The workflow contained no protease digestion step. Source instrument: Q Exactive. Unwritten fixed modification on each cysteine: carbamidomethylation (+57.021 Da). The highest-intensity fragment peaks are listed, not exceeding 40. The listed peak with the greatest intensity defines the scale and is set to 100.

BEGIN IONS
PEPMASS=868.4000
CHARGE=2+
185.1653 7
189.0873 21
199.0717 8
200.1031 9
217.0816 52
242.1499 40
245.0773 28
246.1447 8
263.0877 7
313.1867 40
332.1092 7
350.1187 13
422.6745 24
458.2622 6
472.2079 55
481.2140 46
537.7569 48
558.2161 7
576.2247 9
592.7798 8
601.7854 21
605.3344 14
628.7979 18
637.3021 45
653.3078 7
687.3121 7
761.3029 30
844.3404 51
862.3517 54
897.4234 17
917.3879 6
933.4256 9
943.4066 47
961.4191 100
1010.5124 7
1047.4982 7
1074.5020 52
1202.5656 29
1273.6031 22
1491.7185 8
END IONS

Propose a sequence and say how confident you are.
{"M[Oxidation]GHSFGGATVLQALSED": "99%"}

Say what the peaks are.
| m/z | ion |
|---|---|
| 263.0877 | y2 |
| 350.1187 | y3 |
| 576.2247 | b5 |
| 761.3029 | b8 |
| 862.3517 | b9 |
| 961.4191 | b10 |
| 481.2140 | b10^2 |
| 1074.5020 | b11 |
| 537.7569 | b11^2 |
| 1202.5656 | b12 |
| 601.7854 | b12^2 |
| 1273.6031 | b13 |
| 637.3021 | b13^2 |
| 245.0773 | y2-18 |
| 332.1092 | y3-18 |
| 558.2161 | b5-18 |
| 844.3404 | b9-18 |
| 422.6745 | b9-18^2 |
| 897.4234 | b10-64 |
| 943.4066 | b10-18 |
| 472.2079 | b10-18^2 |
| 1010.5124 | b11-64 |
| 592.7798 | b12-18^2 |
| 628.7979 | b13-17^2 |
| 933.4256 | a10 |
| 189.0873 | internal SE-28 |
| 199.0717 | internal SE-18 |
| 200.1031 | internal QA |
| 217.0816 | internal SE |
| 242.1499 | internal LQ |
| 313.1867 | internal LQA |

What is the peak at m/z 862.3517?
m/z 862.3517 represents b9, namely the first 9 residues (MGHSFGGAT), charge 1+.

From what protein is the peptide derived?
Platelet-activating factor acetylhydrolase (Pla2g7, Q60963, Mus musculus), residues 269 to 285.